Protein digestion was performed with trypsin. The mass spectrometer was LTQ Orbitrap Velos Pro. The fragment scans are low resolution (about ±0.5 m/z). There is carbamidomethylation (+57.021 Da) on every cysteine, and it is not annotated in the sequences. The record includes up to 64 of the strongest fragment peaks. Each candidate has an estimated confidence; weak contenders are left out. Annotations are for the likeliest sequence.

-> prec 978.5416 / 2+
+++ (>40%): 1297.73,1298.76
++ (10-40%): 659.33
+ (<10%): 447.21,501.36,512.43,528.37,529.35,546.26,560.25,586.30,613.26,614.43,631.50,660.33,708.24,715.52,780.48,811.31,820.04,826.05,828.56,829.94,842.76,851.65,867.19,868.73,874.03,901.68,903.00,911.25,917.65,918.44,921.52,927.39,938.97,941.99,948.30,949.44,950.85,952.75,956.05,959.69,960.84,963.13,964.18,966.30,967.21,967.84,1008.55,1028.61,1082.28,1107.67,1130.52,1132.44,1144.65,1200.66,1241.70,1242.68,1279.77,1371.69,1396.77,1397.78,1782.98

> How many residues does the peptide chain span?
19 residues long.

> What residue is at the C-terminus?
Residue: arginine (R).

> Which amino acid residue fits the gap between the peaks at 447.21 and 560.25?
Delta = 113.04; match: leucine or isoleucine (L/I) (residue mass 113.08).

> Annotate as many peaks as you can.
mz,ion
529.35,y5
586.30,y6
715.52,y7
828.56,y8
1028.61,y10
1200.66,y12
1297.73,y13
1396.77,y14
447.21,b4
560.25,b5
659.33,b6
1241.70,b12
1279.77,y13-H2O
631.50,a6
660.33,b6+i
1242.68,b12+i
1298.76,y13+i
1397.78,y14+i

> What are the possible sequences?
AIFDLVPGDSILEGALGLR
Probability: 99%

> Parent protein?
Fatty acid desaturase (J8J21_10255, A0ABD4PZ26), residues 607 to 625 (other genes whose proteins hold it: 3).